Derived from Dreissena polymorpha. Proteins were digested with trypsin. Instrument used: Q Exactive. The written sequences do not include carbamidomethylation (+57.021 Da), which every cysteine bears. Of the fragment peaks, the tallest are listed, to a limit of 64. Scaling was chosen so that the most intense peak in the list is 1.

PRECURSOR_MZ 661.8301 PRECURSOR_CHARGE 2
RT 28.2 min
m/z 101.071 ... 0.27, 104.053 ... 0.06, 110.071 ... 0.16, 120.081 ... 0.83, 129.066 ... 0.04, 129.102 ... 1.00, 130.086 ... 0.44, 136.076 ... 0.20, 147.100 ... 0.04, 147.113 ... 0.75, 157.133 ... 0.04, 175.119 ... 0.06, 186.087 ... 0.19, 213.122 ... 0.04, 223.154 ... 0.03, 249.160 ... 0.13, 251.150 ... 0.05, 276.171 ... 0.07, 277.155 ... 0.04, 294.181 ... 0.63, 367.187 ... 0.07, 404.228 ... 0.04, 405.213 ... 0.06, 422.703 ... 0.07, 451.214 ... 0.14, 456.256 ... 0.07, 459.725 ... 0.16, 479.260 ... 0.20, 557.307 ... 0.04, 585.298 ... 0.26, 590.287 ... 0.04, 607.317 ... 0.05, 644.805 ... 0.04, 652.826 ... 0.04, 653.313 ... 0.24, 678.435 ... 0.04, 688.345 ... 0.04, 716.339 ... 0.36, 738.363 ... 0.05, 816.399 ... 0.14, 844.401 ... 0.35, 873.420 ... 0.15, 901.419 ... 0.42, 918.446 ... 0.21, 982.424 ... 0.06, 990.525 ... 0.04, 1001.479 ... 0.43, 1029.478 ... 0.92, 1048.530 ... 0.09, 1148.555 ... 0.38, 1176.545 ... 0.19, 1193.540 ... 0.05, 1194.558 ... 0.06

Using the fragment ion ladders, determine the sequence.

Neutral precursor mass: 1321.646 Da, from m/z 661.8301 at charge 2+.

The y-ion series, read from the C-terminus, with a start of 19.018 (water plus a proton):
y1 147.113: +128.095 = K
y2 294.181: +147.068 = F
y4 479.260: +185.079 = maybe A + N, or G + Q; order not shown
y5 607.317: +128.057 = Q
y6 738.363: +131.046 = M
y8 982.424: +244.061 = maybe D + E; order not shown
The last y ion falls 340.23 short of MH+, which corresponds to a gap, left open

b ladder from the N-terminus, baseline proton = 1.007:
b ion 456.256: +455.249 = a gap, left open
b ion 585.298: +129.042 = E
b ion 716.339: +131.041 = M
b ion 844.401: +128.062 = Q
b ion 901.419: +57.018 = G
b ion 1029.478: +128.059 = Q
b ion 1176.545: +147.067 = F
MH+ minus water minus the last b ion: 128.10 = K

b 456.256 plus y 982.424 differs from the neutral mass plus two protons by 115.02 = D

Result: <340.23>DEMQGQFK, incomplete where a mass is shown.

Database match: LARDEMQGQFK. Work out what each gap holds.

340.23 = LAR (calculated 340.222)
The whole peptide comes to 1321.645 Da, against 1321.646 measured.

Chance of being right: 0.99
Peaks accounted for:
mz,ion
147.113,y1+
294.181,y2+
479.260,y4+
607.317,y5+
738.363,y6+
982.424,y8+
456.256,b4+
585.298,b5+
716.339,b6+
844.401,b7+
422.703,b7++
901.419,b8+
451.214,b8++
1029.478,b9+
1176.545,b10+
129.102,y1-H2O+
130.086,y1-NH3+
276.171,y2-H2O+
277.155,y2-NH3+
404.228,y3-H2O+
405.213,y3-NH3+
590.287,y5-NH3+
157.133,a2+
557.307,a5+
688.345,a6+
816.399,a7+
873.420,a8+
1001.479,a9+
1148.555,a10+
652.826,prec-H2O++
653.313,prec-NH3++
186.087,internal QG
101.071,immonium Q
104.053,immonium M
120.081,immonium F